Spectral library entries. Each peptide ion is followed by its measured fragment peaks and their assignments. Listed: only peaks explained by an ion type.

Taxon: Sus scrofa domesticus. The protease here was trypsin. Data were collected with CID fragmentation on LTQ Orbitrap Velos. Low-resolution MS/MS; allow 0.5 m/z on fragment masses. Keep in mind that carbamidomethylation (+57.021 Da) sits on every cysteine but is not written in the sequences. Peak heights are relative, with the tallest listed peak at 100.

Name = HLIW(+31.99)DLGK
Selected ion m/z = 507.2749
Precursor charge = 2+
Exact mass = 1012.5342
# Peak m/z;abundance;ion
204.17;27;y2
223.23;40;a2
251.17;71;b2
317.31;64;y3
346.38;20;b3-H2O
432.28;12;y4
633.38;13;y5-NH3
650.41;29;y5
679.45;16;b5-H2O
697.42;79;b5
698.40;21;b5 M+1
763.53;100;y6
764.55;21;y6 M+1
810.45;11;b6
Estimated confidence: 90%

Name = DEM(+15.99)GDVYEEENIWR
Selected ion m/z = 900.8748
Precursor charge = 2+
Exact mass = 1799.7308
# Peak m/z;abundance;ion
474.49;16;y3
546.30;17;b5-H2O
564.30;24;b5
588.46;31;y4
663.28;18;b6
717.56;58;y5
779.06;23;y12²⁺
975.53;49;y7
1138.78;100;y8
1213.64;14;b10
1440.56;30;b12
Estimated confidence: 99%